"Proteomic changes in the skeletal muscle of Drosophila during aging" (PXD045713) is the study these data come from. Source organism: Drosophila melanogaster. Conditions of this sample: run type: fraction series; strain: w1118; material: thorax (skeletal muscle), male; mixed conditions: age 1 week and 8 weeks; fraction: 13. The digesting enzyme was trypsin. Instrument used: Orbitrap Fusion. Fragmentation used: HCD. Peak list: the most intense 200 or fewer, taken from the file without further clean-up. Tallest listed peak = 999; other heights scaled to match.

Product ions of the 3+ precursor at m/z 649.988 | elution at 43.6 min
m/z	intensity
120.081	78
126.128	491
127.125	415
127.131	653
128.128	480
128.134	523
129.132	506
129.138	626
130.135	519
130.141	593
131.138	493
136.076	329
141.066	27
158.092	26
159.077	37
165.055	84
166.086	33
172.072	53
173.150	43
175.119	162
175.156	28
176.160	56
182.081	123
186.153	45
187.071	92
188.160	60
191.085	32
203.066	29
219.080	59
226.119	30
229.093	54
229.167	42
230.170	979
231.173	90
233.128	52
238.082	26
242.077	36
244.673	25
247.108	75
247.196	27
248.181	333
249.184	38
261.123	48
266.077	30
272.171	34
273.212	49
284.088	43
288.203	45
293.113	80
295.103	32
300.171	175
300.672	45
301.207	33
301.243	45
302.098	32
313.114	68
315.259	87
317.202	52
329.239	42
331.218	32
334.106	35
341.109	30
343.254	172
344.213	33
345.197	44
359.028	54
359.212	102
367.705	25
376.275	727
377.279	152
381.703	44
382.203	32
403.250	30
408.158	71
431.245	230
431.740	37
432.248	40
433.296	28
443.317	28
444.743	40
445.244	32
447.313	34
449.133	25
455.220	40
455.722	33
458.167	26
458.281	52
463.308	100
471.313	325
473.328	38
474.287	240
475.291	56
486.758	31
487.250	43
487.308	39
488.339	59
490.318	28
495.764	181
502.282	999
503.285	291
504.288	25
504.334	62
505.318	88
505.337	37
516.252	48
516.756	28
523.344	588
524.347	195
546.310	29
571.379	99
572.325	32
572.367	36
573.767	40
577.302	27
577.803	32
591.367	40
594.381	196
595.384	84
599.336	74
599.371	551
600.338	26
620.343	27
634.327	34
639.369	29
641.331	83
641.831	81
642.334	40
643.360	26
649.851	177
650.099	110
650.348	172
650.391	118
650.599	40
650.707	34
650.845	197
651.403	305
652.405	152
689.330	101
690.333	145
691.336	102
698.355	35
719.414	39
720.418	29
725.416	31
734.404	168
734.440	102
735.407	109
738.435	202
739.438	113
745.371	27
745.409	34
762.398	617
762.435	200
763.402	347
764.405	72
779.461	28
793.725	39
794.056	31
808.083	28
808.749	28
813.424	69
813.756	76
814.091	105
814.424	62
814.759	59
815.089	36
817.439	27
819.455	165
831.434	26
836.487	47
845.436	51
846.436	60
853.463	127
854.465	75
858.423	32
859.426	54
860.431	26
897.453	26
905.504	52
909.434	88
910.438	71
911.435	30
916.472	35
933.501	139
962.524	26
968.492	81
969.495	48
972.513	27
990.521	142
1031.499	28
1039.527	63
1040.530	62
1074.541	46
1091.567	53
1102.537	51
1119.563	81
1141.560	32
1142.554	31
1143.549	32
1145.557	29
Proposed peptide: (tmt)-SNAPYM(ox)ADDSGAFK(tmt)
Assignment confidence: high, 99%
Alternative assignments: none found
PTMs: a TMT 6/10/11-plex tag on the N-terminus, oxidation on M6 and a TMT 6/10/11-plex tag on K14
Elemental formula: C79[13C]8H132N18[15N]2O28S
Calculated monoisotopic mass: 1946.9450 Da
Backbone bonds with an ion: 12 of 13
Observed mass: 1946.942 Da
Stretches of unproven order: S10-G11
Peak identities: 120.081 is F immonium, 126.128 is tag reporter, 127.125 is tag reporter, 127.131 is tag reporter, 128.128 is tag reporter, 128.134 is tag reporter, 129.132 is tag reporter, 129.138 is tag reporter, 130.135 is tag reporter, 130.141 is tag reporter, 131.138 is tag reporter, 136.076 is Y immonium, 230.170 is tag ion, 231.173 is tag ion M+1, 302.098 is internal ADD, 317.202 is b1, 334.106 is internal M(ox)AD, 376.275 is y1, 377.279 is y1 M+1, 403.250 is a2, 408.158 is internal PYM(ox), 431.245 is b2, 432.248 is b2 M+1, 449.133 is internal M(ox)ADD, 474.287 is a3, 475.291 is a3 M+1, 502.282 is b3, 503.285 is b3 M+1, 504.288 is b3 M+2, 505.337 is y2-H2O, 523.344 is y2, 524.347 is y2 M+1, 594.381 is y3, 595.384 is y3 M+1, 599.336 is b4, 600.338 is b4 M+1, 734.404 is a5, 735.407 is a5 M+1, 738.435 is y5, 739.438 is y5 M+1, 745.371 is b5-NH3, 762.398 is b5, 763.402 is b5 M+1, 764.405 is b5 M+2, 845.436 is b6-CH4SO, 853.463 is y6, 854.465 is y6 M+1, 909.434 is b6, 910.438 is b6 M+1, 911.435 is b6 M+2, 916.472 is b7-CH4SO, 968.492 is y7, 969.495 is y7 M+1, 1031.499 is b8-CH4SO, 1039.527 is y8, 1040.530 is y8 M+1